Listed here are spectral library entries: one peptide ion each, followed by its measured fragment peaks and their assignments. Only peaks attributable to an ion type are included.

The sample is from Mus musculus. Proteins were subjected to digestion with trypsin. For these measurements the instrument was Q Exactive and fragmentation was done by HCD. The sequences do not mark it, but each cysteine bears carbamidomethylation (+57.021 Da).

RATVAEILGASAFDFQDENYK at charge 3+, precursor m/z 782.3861
216.099 8 int(GAS)
371.218 8 b7^2
424.217 12 y3
427.759 15 b8^2
456.270 26 b9^2
526.303 8 b11-18^2
553.260 12 y4
628.343 78 b6
651.258 11 y5-17
668.282 12 y5
741.425 100 b7
796.357 14 y6
854.510 26 b8
911.531 31 b9
943.411 28 y7
1051.576 10 b11-18
1058.438 31 y8
1140.651 13 b12
1205.510 44 y9
1276.557 10 y10
ID confidence: secure, 99%

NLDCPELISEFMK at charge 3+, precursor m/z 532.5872
120.081 13 immonium F
147.113 16 y1
199.109 11 int(PE-28)
200.139 29 a2
217.082 23 int(SE)
227.103 18 int(PE)
228.135 20 b2
248.070 10 int(DC-28)
276.065 15 int(DC)
278.154 21 y2
364.150 21 int(SEF)
387.135 18 int(CPE)
425.221 46 y3
503.195 19 b4
641.298 100 y5
729.288 15 b6
754.379 98 y6
ID confidence: secure, 99%

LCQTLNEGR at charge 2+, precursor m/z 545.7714
84.045 6 immonium E-18
86.097 100 immonium L/I
101.072 30 immonium Q
133.043 15 immonium C(cam)
175.119 7 y1
230.114 4 int(QT)
232.141 20 y2
246.127 8 a2
274.123 34 b2
289.100 5 int(CQ)
361.186 5 y3
400.207 15 y7-18^2
458.203 5 y4-17
475.228 31 y4
480.221 7 y8-18^2
588.310 22 y5
689.358 49 y6
799.414 6 y7-18
800.392 23 y7-17
817.420 55 y7
ID confidence: secure, 99%

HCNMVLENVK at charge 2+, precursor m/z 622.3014
86.097 9 immonium L/I
87.056 10 immonium N
102.055 5 immonium E
110.072 100 immonium H
129.103 21 y1-18
130.086 22 y1-17
147.113 37 y1
246.182 11 y2
270.101 5 a2
298.097 34 b2
345.157 3 int(NMV)
357.175 3 int(LEN)
360.225 14 y3
378.167 7 b6^2
394.126 8 b3-18
406.121 8 int(CNM)
412.137 7 b3
489.268 9 y4
505.188 5 int(CNMV)
515.184 2 a4
543.183 14 b4
602.353 13 y5
613.293 5 p-18^2
613.785 6 p-17^2
614.258 7 a5
642.249 25 b5
701.425 8 y6
755.327 15 b6
832.455 6 y7
884.374 17 b7
946.505 17 y8
998.413 17 b8
1097.468 4 b9
1106.531 23 y9
ID confidence: secure, 99%

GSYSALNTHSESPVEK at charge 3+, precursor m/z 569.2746
129.103 11 y1-18
130.086 4 y1-17
136.076 100 immonium Y
145.061 4 b2
147.113 12 y1
159.077 2 int(SA)
185.129 3 int(AL)
223.108 15 int(SY-28)
251.103 4 int(SY)
258.146 14 y2-18
276.154 5 y2
290.115 6 b3-18
472.276 11 y4
507.251 3 y9^2
559.317 3 y5
564.272 4 y10^2
611.807 4 y11-18^2
620.817 14 y11^2
656.333 20 y12^2
688.354 4 y6
690.844 10 y13-18^2
699.848 45 y13^2
772.863 5 y14-17^2
775.386 18 y7
781.377 12 y14^2
912.445 12 y8
1013.495 6 y9
1127.541 9 y10
ID confidence: secure, 99%

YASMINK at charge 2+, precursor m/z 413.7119
60.045 3 immonium S
84.082 11 immonium K-17
86.097 32 immonium L/I
87.056 3 immonium N
104.054 9 immonium M
129.103 17 y1-18
130.087 5 y1-17
136.076 100 immonium Y
147.113 8 y1
159.077 1 int(AS)
191.085 3 int(SM-28)
207.113 39 a2
219.080 7 int(SM)
228.135 3 int(IN)
235.109 9 b2
243.147 1 y2-18
244.129 4 y2-17
261.156 16 y2
272.107 4 int(ASM-18)
290.118 2 int(ASM)
322.142 1 b3
332.165 1 int(SMI)
374.240 7 y3
505.286 1 y4
592.314 12 y5
663.348 5 y6
ID confidence: secure, 99%